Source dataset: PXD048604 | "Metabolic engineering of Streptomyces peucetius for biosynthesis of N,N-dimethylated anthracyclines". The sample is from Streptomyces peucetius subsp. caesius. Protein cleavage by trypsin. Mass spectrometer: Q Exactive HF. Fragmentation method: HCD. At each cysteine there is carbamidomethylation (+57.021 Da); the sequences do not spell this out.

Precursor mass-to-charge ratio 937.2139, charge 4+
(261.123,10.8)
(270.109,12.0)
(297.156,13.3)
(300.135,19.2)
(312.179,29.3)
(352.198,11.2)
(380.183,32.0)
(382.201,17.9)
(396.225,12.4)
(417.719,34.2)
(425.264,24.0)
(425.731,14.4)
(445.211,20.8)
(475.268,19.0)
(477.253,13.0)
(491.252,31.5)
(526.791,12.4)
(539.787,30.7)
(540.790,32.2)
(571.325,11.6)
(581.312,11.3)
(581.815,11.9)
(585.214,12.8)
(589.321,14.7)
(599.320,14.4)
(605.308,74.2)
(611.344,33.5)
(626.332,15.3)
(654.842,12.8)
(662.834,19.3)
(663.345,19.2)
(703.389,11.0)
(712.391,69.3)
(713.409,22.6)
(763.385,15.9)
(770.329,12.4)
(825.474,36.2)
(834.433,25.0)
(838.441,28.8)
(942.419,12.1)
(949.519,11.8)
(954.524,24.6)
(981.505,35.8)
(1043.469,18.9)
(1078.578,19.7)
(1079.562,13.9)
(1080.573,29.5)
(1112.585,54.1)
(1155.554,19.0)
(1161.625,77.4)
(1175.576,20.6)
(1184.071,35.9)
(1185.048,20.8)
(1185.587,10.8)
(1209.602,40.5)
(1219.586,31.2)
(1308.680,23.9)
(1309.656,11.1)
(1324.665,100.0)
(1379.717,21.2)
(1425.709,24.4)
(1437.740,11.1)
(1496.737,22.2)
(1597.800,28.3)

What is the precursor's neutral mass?
The calculation (m/z − 1.00728) × 4 returns 3744.826 Da.

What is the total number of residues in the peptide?
35 amino acid residues.

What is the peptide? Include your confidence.
1. MPAGAVVHAFVEVAGPDDEQKTATPDGTEITWLHR	very high

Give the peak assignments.
270.109 internal GPD | 297.156 internal PAGA | 300.135 b3 | 312.179 y2 | 382.201 b8++ | 396.225 internal PAGAV | 417.719 b9++ | 425.264 y3 | 491.252 b10++ | 540.790 b11++ | 585.214 internal PDDEQ | 605.308 b12++ | 611.344 y4 | 626.332 b7 | 654.842 b13++ | 662.834 y11++ | 712.391 y5 | 763.385 b8 | 825.474 y6 | 834.433 b9 | 954.524 y7 | 981.505 b10 | 1080.573 b11 | 1112.585 y9 | 1155.554 y20++ | 1184.071 y21++ | 1209.602 b12 | 1219.586 y22++ | 1308.680 b13 | 1324.665 y11 | 1379.717 b14 | 1425.709 y12 | 1496.737 y13 | 1597.800 y14

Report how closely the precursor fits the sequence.
Calculated m/z 937.2124 implies an error of +1.6 ppm.

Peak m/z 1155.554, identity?
Identity of m/z 1155.554: y20++ - the last 20 residues (PDDEQKTATPDGTEITWLHR), charge 2+.

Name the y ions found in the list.
y2, y3, y4, y5, y6, y7, y9, y11, y12, y13, y14, y20, y21 and y22.

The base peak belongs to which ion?
Peak m/z 1324.665 -> y11: the last 11 residues (PDGTEITWLHR), charge 1+.